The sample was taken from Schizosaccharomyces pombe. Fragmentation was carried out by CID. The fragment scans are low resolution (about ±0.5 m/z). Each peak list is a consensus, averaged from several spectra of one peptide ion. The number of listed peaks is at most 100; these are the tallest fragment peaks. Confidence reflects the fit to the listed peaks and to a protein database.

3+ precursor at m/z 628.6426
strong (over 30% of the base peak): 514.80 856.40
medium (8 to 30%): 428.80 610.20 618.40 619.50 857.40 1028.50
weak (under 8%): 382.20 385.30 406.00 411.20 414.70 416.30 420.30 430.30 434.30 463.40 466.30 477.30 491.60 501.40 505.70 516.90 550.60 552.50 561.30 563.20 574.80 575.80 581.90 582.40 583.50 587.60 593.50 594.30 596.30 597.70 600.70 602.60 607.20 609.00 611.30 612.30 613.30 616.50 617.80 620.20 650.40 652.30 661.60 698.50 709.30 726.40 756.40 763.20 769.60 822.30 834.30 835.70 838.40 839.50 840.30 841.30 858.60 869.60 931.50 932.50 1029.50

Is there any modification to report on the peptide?
No modification to report.

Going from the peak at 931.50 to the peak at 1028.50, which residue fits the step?
Taking the difference yields 97.00, in agreement with proline (P), residue mass 97.05.

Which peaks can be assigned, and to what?
m/z 563.20: y5
m/z 650.40: y6
m/z 931.50: y9
m/z 1028.50: y10
m/z 514.80: y10++
m/z 856.40: b8
m/z 428.80: b8++
m/z 477.30: b9++
m/z 617.80: b12++
m/z 869.60: b17++
m/z 416.30: y4-H2O
m/z 838.40: b8-H2O
m/z 857.40: b8 M+1
m/z 932.50: y9 M+1
m/z 1029.50: y10 M+1

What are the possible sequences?
LHNFGESAPPAISESAEK (confidence 99%)

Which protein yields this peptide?
ERAD-associated E3 ubiquitin-protein ligase doa10 (doa10, O60103), residues 1225 to 1242.

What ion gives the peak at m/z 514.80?
The identity of the m/z 514.80 peak is y10++: the last 10 residues (PPAISESAEK), charge 2+.

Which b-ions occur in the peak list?
b8, b9, b12 and b17.